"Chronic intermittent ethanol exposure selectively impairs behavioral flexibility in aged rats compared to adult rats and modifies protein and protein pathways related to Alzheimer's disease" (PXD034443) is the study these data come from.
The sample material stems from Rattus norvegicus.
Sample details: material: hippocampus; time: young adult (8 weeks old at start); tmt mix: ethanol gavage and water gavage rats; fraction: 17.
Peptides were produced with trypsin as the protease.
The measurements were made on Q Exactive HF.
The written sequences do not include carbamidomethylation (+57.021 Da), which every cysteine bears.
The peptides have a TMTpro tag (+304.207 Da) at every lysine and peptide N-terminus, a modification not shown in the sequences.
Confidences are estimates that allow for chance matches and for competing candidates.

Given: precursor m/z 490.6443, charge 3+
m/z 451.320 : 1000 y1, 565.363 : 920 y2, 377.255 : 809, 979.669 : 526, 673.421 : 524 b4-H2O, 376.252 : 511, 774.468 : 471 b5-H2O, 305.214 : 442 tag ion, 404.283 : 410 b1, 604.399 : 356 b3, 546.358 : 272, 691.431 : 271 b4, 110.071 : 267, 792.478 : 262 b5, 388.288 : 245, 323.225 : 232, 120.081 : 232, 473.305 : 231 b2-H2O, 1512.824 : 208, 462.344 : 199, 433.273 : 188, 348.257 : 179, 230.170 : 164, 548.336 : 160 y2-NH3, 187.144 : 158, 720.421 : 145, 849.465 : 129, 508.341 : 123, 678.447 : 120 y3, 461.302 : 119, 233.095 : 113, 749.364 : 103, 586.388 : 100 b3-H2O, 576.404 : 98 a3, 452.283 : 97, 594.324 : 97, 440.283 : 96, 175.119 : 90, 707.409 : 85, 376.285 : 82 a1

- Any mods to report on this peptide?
  No, none to report.

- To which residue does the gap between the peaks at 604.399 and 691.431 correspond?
  The difference is 87.032, which corresponds to serine (S), residue mass 87.032.

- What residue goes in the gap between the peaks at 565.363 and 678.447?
  That is a gap of 113.084, so it matches leucine or isoleucine (L/I) (residue mass 113.084).

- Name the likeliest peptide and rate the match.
  VSISTLNK
Confidence: 99%

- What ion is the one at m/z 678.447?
  m/z 678.447, ion y3, the last 3 residues (LNK), charge 1+.